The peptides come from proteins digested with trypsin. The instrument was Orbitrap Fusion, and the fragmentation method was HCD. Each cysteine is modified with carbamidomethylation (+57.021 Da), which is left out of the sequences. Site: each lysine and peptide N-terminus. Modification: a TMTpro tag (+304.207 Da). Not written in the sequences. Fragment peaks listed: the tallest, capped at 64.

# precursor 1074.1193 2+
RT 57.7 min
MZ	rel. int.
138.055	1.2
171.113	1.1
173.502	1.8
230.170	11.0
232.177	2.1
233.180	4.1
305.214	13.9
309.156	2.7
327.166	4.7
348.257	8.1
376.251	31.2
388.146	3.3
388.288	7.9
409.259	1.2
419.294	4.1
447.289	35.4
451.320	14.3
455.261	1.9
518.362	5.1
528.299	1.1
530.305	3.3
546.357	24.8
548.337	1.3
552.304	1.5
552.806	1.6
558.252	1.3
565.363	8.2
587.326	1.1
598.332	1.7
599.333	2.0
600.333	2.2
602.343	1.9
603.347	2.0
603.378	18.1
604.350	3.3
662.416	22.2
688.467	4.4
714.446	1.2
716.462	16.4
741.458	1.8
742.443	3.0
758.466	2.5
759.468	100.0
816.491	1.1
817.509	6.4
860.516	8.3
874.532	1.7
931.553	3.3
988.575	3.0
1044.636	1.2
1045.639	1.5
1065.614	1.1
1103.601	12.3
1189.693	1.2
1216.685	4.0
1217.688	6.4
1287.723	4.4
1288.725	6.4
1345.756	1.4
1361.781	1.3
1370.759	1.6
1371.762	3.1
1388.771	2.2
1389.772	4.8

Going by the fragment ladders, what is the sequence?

A neutral mass of 2146.224 Da follows from the precursor at m/z 1074.1193 with charge 2+.

y ladder (C-terminus first), start = water + proton (19.018):
y1 451.320: +432.302 = K(+304.21)
y2 565.363: +114.043 = N
y3 662.416: +97.053 = P
y4 759.468: +97.052 = P
y5 860.516: +101.048 = T
y6 931.553: +71.037 = A
y7 1044.636: +113.083 = L/I
Final y -> MH+: 1102.60 = an open gap

b series, reading in from the N-terminus, initial value a proton (1.007):
b1 376.251: +375.244 = A with the terminal +304.21
b2 447.289: +71.038 = A
b3 546.357: +99.068 = V
b4 603.378: +57.021 = G
b5 716.462: +113.084 = L/I
b6 817.509: +101.047 = T
b7 874.532: +57.023 = G
b8 988.575: +114.043 = N
b9 1103.601: +115.026 = D
b10 1216.685: +113.084 = L/I
b11 1287.723: +71.038 = A
b12 1388.771: +101.048 = T

Peptide match AAVGLTGNDIATPPNK; calc. mass 2146.224 Da. These steps cannot tell L from I.

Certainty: 99%
Matched peaks:
int. AV	171.113
cleaved tag	305.214
int. PPN	309.156
a1	348.257
b1	376.251
int. TGND	388.146
a2	419.294
b2	447.289
y1	451.320
a3	518.362
b3	546.357
y2-17	548.337
y2	565.363
b4	603.378
y3	662.416
a5	688.467
b5	716.462
y4-18	741.458
y4-17	742.443
y4	759.468
b6	817.509
y5	860.516
b7	874.532
y6	931.553
b8	988.575
y7	1044.636
precursor-17^2	1065.614
b9	1103.601
b10	1216.685
b11	1287.723
b11 13C	1288.725
b12-18	1370.759
b12	1388.771